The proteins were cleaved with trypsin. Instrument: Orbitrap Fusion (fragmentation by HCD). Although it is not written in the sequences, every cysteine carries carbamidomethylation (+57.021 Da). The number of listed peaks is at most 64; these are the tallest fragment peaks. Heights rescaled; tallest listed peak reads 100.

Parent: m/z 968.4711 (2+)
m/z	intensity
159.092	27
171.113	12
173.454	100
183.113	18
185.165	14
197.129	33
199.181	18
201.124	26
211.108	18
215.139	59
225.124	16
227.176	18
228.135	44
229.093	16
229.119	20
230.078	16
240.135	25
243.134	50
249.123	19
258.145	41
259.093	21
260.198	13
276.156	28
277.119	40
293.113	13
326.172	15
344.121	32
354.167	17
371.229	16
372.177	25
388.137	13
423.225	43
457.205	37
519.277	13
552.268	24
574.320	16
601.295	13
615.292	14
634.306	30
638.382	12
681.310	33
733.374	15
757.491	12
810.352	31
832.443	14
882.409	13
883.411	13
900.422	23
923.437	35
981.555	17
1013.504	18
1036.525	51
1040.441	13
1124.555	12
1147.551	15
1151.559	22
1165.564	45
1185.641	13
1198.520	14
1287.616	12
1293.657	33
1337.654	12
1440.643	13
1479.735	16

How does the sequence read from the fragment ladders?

The precursor, m/z 968.4711 with charge state 2+, has neutral mass 1934.928 Da.

Reading from the C-terminal end, the y series starts at water plus a proton (19.018):
y2 276.156: +257.138 = a gap that could be E + K, or R + T
y3 423.225: +147.069 = F
y4 552.268: +129.043 = E
y5 681.310: +129.042 = E
y6 810.352: +129.042 = E
y7 923.437: +113.085 = L/I
y8 1036.525: +113.088 = L/I
y9 1165.564: +129.039 = E
y10 1293.657: +128.093 = K
y11 1479.735: +186.078 = W
From the last y ion to the intact peptide (MH+): 456.20 = unidentified residues

b ladder (N-terminus first), start = proton (1.007):
b2 228.135: +227.128 = a gap that could be A + R, or L/I + N, or Q + V
b4 457.205: +229.070 = a gap that could be D + N
b? 900.422: +443.217 = unidentified residues
b? 1013.504: +113.082 = L/I

Result: [gap 227.128][gap 229.070]WKELLEEEF[gap 257.138], incomplete where a mass is shown. L stands for leucine or isoleucine, which have the same mass.

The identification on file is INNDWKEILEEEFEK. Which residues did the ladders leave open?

227.128: IN, 227.127 by calculation
229.070: ND, 229.070 by calculation
257.138: EK, 257.138 by calculation
Peptide mass: 1934.926 Da (calculated).

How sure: 0.99
Fragment assignments:
| m/z | ion |
|---|---|
| 159.092 | Imm-W |
| 211.108 | b2-NH3 |
| 228.135 | b2 |
| 258.145 | y2-H2O |
| 276.156 | y2 |
| 344.121 | NND internal |
| 354.167 | LEE-H2O internal |
| 371.229 | KEI internal |
| 372.177 | LEE internal |
| 388.137 | EEE internal |
| 423.225 | y3 |
| 457.205 | b4 |
| 552.268 | y4 |
| 681.310 | y5 |
| 810.352 | y6 |
| 882.409 | b7-H2O |
| 883.411 | b7-H2O iso1 |
| 900.422 | b7 |
| 923.437 | y7 |
| 1013.504 | b8 |
| 1036.525 | y8 |
| 1147.551 | y9-H2O |
| 1165.564 | y9 |
| 1293.657 | y10 |
| 1479.735 | y11 |